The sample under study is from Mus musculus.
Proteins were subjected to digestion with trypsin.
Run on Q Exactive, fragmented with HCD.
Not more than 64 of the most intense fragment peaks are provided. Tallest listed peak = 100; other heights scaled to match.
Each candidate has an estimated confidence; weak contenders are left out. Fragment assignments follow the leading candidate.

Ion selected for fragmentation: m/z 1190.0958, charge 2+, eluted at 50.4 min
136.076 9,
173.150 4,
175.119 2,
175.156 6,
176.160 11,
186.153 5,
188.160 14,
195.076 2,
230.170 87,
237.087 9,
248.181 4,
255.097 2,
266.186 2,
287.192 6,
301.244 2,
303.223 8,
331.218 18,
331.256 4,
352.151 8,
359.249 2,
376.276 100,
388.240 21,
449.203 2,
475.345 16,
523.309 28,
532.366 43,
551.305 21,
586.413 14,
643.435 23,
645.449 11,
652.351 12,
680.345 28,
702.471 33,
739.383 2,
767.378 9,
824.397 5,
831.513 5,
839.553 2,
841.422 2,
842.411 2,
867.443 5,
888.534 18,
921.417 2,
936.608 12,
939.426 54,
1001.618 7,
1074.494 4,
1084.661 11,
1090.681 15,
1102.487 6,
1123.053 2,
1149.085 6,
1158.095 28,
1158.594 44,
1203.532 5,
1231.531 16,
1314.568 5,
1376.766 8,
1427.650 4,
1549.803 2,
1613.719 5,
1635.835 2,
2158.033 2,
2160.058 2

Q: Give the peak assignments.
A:
ion	m/z
y(1)+	376.276
whole tag	230.170
b(7)+	939.426
p-CH4SO++ 13C	1158.594
y(3)+	532.366
y(5)+	702.471
p-CH4SO++	1158.095
b(4)+	680.345
a(3)+	523.309
b(2)+	388.240
b(3)+	551.305
b(1)+	331.218
y(7)+	888.534
y(2)+	475.345
b(9)+	1231.531
a(4)+	652.351
y(4)+	645.449
y(9)-CH4SO+	1084.661
b(5)+	767.378
imm. Y	136.076
a(1)+	303.223
y(11)-CH4SO+	1376.766
y(8)+	1001.618
b(8)+	1102.487
b(6)+	824.397
y(6)+	831.513
b(13)-CH4SO+	1613.719
a(9)+	1203.532
b(10)-CH4SO+	1314.568
b(11)-CH4SO+	1427.650
a(8)+	1074.494
a(5)+	739.383
b(7)-H2O+	921.417
y(14)-CH4SO+	1635.835
y(1)-NH3+	359.249
y(14)-H2O++	841.422

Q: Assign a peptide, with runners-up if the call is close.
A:
- [TMT6plex]-TGYESGDYEM[Oxidation]LGEGLGVK[TMT6plex] (high)

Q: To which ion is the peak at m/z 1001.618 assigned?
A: m/z 1001.618 is y(8)+: the last 8 residues (LGEGLGVK), charge 1+.